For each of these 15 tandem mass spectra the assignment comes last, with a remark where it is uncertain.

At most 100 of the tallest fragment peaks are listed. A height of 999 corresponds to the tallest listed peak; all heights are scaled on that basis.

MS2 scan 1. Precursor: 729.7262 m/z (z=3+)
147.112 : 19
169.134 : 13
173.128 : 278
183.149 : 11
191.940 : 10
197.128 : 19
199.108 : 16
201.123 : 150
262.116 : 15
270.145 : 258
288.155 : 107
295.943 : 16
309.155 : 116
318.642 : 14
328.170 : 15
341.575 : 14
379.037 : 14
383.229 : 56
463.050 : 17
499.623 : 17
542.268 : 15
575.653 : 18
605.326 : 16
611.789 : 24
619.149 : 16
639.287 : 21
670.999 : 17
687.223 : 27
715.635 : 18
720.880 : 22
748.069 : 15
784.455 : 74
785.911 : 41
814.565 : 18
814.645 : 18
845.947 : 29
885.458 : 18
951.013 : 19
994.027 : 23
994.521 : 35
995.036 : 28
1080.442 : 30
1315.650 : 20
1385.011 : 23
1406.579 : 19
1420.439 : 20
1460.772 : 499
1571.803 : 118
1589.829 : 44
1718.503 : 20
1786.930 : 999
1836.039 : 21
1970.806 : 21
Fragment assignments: 147.112 y1 | 784.455 y7 | 1460.772 y13 | 1786.930 y16 | 994.027 y18(2+) | 201.123 b2 | 288.155 b3 | 1571.803 y14-NH3 | 785.911 y14-H2O(2+) | 885.458 y16-NH3(2+) | 270.145 b3-H2O | 383.229 b4-H2O | 173.128 a2 | 169.134 int. PV-CO | 197.128 int. PV | 199.108 int. PT | 994.521 y18(2+) 13C
Proposed sequence: SISLPTQPNYSSKPVQEALK - probable
Chemical formula: C97H159N25O32 | Measured neutral mass: 2186.157 Da | Order not fixed by the main ion series: S1-I2, P5-Q7, P8-K13, P14-L19

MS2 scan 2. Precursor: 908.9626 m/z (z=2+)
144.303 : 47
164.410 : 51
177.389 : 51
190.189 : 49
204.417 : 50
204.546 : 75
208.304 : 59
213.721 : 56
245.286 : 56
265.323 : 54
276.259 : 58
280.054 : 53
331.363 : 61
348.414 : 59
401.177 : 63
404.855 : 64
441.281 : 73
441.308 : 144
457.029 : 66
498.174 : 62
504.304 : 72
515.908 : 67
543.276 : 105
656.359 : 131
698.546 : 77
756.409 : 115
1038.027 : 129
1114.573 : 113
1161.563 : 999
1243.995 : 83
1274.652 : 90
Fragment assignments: 1161.563 y11 | 1274.652 y12 | 543.276 b6 | 656.359 b7
Proposed sequence: VASGDILPSEDAVVSTEK - possible
Measured neutral mass: 1815.911 Da

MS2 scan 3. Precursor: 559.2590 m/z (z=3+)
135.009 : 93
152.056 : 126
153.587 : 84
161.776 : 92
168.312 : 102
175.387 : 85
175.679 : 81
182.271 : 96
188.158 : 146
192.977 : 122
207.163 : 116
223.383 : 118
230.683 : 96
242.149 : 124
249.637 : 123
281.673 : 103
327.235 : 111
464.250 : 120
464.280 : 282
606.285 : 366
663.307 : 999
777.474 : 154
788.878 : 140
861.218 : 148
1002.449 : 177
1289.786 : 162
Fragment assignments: 606.285 y5 | 663.307 y6 | 242.149 b2
Proposed sequence: LQQQQGADGSGSTNER - possible
Measured neutral mass: 1674.755 Da

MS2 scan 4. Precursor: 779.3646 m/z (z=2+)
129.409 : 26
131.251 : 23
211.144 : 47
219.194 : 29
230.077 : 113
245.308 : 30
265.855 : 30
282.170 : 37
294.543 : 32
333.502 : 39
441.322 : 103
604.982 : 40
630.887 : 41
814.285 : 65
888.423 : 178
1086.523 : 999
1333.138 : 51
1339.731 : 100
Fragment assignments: 888.423 y8 | 1086.523 y10 | 230.077 b2 | 211.144 int. PL
Proposed sequence: DNLEPTPLMEGEGR - possible
Measured neutral mass: 1556.715 Da

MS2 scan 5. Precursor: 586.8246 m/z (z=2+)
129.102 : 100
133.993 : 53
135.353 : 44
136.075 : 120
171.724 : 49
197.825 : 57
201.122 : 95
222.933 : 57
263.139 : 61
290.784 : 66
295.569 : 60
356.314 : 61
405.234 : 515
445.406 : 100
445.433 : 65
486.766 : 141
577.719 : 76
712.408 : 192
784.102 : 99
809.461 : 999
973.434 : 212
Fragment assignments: 712.408 y6 | 809.461 y7 | 405.234 y7(2+) | 486.766 y8(2+) | 201.122 b2 | 129.102 y1-H2O | 136.075 immonium Y
Proposed sequence: SLYPPRPTNK - probable
Chemical formula: C53H85N15O15 | Measured neutral mass: 1171.635 Da | Order not fixed by the main ion series: S1-L2, P5-K10

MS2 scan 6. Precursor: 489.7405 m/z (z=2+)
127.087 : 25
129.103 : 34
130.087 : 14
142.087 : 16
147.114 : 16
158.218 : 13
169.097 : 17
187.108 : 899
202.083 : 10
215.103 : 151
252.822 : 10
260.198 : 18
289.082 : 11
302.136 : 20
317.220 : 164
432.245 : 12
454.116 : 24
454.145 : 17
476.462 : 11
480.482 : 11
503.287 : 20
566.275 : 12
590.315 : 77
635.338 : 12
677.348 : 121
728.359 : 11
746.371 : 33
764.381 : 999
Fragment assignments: 147.114 y1 | 260.198 y2 | 317.220 y3 | 432.245 y4 | 503.287 y5 | 590.315 y6 | 677.348 y7 | 764.381 y8 | 215.103 b2 | 302.136 b3 | 129.103 y1-H2O | 130.087 y1-NH3 | 746.371 y8-H2O | 187.108 a2
Proposed sequence: DVSSSADGLK - confident
Chemical formula: C39H67N11O18 | Measured neutral mass: 977.466 Da | Order not fixed by the main ion series: D1-V2

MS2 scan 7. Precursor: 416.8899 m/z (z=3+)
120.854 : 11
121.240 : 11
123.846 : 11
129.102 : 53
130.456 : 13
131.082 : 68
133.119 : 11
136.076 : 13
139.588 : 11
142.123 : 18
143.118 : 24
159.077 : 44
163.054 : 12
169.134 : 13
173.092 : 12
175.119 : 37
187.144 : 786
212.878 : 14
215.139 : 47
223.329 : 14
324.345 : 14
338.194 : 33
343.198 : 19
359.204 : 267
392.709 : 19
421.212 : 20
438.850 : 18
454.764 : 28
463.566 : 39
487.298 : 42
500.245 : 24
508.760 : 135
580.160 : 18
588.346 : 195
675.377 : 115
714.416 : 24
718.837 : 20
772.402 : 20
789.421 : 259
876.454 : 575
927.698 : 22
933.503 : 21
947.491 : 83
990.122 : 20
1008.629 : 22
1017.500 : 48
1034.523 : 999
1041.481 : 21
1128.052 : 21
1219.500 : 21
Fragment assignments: 175.119 y1 | 359.204 y3 | 487.298 y4 | 588.346 y5 | 675.377 y6 | 338.194 y6(2+) | 789.421 y7 | 876.454 y8 | 947.491 y9 | 1034.523 y10 | 215.139 b2 | 772.402 y7-NH3 | 1017.500 y10-NH3 | 508.760 y10-H2O(2+) | 187.144 a2 | 131.082 int. SA-CO | 159.077 int. SA
Proposed sequence: TISASNSTKPSR - confident
Chemical formula: C50H89N17O20 | Measured neutral mass: 1247.648 Da | Order not fixed by the main ion series: T1-I2, P10-S11

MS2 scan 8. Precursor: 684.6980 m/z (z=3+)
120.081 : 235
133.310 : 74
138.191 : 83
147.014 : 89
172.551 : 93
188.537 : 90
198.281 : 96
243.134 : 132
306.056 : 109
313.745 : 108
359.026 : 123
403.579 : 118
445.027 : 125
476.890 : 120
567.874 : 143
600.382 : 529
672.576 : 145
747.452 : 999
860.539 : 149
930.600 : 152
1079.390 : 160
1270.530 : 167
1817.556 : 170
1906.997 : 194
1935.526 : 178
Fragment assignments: 600.382 y5 | 747.452 y6 | 860.539 y7 | 243.134 b2 | 120.081 immonium F
Proposed sequence: IEIAETWDSFLFAQIIR - probable
Chemical formula: C97H146N22O27 | Measured neutral mass: 2051.072 Da | Order not fixed by the main ion series: I1-E2, I3-F10, A13-R17

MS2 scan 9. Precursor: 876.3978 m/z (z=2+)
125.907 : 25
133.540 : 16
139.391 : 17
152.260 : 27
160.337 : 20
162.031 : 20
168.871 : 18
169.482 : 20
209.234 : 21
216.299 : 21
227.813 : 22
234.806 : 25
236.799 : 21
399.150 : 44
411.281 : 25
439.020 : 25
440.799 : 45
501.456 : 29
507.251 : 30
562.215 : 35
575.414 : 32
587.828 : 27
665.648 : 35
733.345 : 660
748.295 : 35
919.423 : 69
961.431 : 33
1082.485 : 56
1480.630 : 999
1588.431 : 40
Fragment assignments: 507.251 y5 | 733.345 y7 | 919.423 y8 | 1082.485 y9 | 1480.630 y13 | 399.150 int. PGED | 562.215 int. PGEDY | 748.295 int. PGEDYW
Proposed sequence: ASIPGEDYWPEGTSSR - probable
Chemical formula: C76H110N20O28 | Measured neutral mass: 1750.781 Da | Order not fixed by the main ion series: A1-I3, P4-D7, P10-E11, G12-R16

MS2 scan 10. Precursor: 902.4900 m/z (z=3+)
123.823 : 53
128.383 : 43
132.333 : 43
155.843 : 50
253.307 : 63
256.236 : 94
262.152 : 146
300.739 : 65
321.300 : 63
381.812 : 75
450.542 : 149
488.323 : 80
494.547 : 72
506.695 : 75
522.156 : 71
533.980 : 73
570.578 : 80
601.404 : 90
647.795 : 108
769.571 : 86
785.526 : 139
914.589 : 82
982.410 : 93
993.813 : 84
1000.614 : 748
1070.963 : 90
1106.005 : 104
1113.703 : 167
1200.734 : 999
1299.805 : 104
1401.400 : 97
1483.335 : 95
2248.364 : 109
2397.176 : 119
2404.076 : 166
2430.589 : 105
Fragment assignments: 262.152 y2 | 488.323 y4 | 601.404 y5 | 785.526 y7 | 1000.614 y9 | 1113.703 y10 | 1200.734 y11 | 1299.805 y12
Proposed sequence: FETWSDSQLQALVSISQAILLLSR - probable
Chemical formula: C122H197N31O38 | Measured neutral mass: 2704.448 Da | Order not fixed by the main ion series: F1-L12, S16-Q17, A18-I19, S23-R24

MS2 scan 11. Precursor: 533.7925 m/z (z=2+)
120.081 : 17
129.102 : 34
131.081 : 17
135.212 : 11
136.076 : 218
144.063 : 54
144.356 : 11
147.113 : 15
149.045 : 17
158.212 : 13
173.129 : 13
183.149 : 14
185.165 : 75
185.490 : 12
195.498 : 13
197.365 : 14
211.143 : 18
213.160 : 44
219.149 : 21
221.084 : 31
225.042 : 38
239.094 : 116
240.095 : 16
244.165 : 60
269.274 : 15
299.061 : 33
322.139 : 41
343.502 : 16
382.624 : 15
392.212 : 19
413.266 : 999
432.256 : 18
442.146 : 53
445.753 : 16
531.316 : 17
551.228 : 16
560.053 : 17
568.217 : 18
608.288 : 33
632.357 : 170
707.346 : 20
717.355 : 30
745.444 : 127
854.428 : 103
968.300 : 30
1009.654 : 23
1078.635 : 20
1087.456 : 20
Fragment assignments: 147.113 y1 | 244.165 y2 | 531.316 y5 | 632.357 y6 | 745.444 y7 | 322.139 b3 | 129.102 y1-H2O | 445.753 y8-H2O(2+) | 131.081 a2 | 136.076 immonium Y
Proposed sequence: TGYLTLSSPK - confident
Chemical formula: C48H79N11O16 | Measured neutral mass: 1065.570 Da | Order not fixed by the main ion series: T1-Y3, L6-S8

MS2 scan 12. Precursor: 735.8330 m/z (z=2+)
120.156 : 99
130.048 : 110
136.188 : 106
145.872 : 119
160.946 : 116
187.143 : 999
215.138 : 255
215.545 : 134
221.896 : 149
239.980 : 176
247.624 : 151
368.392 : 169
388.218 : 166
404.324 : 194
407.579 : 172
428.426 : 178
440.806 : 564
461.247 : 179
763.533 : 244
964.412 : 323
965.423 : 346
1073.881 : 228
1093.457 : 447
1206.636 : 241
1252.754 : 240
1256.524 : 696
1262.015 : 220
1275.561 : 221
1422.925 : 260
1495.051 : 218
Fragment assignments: 964.412 y8 | 1093.457 y9 | 1256.524 y10 | 215.138 b2 | 187.143 a2 | 965.423 y8 13C
Proposed sequence: TLYEDEEDLTSR - probable
Chemical formula: C61H95N15O27 | Measured neutral mass: 1469.651 Da | Order not fixed by the main ion series: T1-L2, D5-R12

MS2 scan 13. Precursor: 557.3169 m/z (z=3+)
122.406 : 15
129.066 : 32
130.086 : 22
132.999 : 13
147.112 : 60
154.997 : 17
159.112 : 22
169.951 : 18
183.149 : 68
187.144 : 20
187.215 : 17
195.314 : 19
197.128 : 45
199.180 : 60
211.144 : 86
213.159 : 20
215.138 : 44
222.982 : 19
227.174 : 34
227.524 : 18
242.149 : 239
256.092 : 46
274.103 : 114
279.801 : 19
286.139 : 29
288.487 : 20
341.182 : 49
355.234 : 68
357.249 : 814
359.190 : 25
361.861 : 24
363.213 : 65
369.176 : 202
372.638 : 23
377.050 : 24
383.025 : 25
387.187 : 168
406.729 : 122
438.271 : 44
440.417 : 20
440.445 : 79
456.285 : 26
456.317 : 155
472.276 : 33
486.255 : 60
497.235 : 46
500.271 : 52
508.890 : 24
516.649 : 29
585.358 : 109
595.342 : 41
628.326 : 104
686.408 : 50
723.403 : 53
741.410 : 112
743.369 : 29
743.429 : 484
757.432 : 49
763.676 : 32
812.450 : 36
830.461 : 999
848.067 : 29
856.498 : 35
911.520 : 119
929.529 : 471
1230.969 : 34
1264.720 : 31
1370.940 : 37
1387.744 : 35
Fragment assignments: 147.112 y1 | 357.249 y3 | 456.317 y4 | 585.358 y5 | 686.408 y6 | 743.429 y7 | 830.461 y8 | 929.529 y9 | 129.066 b2 | 242.149 b3 | 355.234 b4 | 628.326 b7 | 741.410 b8 | 130.086 y1-NH3 | 363.213 y7-H2O(2+) | 812.450 y8-H2O | 406.729 y8-H2O(2+) | 911.520 y9-H2O | 723.403 b8-H2O | 183.149 int. PI-CO | 187.144 int. TI-CO | 197.128 int. VP | 199.180 int. II-CO | 211.144 int. PI | 213.159 int. IV | 215.138 int. TI | 227.174 int. II | 256.092 int. GDT-H2O | 274.103 int. GDT | 286.139 int. IGD | 387.187 int. IGDT
Proposed sequence: GAIIGDTIVSGTEVPIK - confident
Chemical formula: C74H128N18O25 | Measured neutral mass: 1668.929 Da | Order not fixed by the main ion series: G1-A2, G5-T7, P15-I16

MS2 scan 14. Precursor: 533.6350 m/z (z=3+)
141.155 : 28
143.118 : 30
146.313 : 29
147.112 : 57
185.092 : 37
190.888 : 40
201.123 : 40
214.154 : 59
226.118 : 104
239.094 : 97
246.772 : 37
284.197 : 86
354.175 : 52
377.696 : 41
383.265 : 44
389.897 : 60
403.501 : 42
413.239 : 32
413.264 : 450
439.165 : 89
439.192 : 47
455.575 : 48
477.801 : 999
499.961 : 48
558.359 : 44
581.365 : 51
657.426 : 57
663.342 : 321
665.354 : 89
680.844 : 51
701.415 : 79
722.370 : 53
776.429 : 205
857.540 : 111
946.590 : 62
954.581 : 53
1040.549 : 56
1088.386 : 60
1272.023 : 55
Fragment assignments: 147.112 y1 | 663.342 y6 | 776.429 y7 | 284.197 b3 | 383.265 b4 | 143.118 a2
Proposed sequence: IGLVSPQQISAWATK - probable
Chemical formula: C73H119N19O21 | Measured neutral mass: 1597.883 Da | Order not fixed by the main ion series: I1-L3, S5-Q8, S10-T14

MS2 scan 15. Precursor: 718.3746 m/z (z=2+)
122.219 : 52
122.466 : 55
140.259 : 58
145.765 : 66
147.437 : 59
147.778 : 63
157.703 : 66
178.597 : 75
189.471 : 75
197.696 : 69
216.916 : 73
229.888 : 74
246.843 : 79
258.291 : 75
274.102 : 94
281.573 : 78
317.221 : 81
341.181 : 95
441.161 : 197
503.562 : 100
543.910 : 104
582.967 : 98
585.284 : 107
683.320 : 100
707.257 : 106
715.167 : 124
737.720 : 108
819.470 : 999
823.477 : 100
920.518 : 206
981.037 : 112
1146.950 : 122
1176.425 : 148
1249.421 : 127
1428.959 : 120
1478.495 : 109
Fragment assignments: 819.470 y7 | 920.518 y8 | 274.102 b3
Proposed sequence: EGSLETPATYIVR - probable
Chemical formula: C63H102N16O22 | Measured neutral mass: 1434.735 Da | Order not fixed by the main ion series: E1-S3, L4-E5, P7-R13

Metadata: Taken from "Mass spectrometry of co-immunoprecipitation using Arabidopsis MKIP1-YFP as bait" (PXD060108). Taxon: Arabidopsis thaliana. Protein cleavage by trypsin. The peptides were measured on Q Exactive. The software merged each recognised isotope cluster into one peak at charge 1.